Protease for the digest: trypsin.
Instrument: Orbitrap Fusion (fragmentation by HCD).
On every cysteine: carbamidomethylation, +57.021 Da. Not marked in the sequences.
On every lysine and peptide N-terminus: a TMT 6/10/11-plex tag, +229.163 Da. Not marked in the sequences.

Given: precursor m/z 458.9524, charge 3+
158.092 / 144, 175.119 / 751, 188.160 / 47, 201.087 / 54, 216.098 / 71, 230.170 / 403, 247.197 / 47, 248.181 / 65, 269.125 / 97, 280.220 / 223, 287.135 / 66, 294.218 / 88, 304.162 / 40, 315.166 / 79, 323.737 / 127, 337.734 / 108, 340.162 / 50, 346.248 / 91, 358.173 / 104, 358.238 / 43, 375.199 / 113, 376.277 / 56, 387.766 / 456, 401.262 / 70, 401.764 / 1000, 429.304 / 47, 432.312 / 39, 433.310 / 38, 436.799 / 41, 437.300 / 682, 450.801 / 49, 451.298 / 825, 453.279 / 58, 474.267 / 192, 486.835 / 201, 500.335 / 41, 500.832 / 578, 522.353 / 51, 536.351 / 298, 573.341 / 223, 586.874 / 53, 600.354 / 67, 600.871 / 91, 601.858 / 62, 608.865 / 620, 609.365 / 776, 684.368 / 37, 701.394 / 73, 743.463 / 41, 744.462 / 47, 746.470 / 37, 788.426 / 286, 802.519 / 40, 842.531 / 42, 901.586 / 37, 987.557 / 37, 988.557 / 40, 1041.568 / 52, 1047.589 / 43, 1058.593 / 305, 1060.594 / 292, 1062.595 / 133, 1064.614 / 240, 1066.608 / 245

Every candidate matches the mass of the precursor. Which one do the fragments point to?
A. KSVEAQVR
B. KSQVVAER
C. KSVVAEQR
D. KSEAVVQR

KSQVVAER, option B.

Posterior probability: 99%
Assignments: y1-NH3 = 158.092, y1 = 175.119, AE internal = 201.087, SQ internal = 216.098, cleaved tag = 230.170, y2-NH3 = 287.135, b1^2+ = 294.218, y2 = 304.162, SQV internal = 315.166, b2^2+ = 337.734, y3-NH3 = 358.173, y3 = 375.199, b3^2+ = 401.764, b4^2+ = 451.298, p-NH3^3+ = 453.279, y4 = 474.267, b5^2+ = 500.832, b6^2+ = 536.351, y5 = 573.341, b7^2+ = 600.871, y6-NH3 = 684.368, y6 = 701.394, y7 = 788.426, b3 = 802.519, b4 = 901.586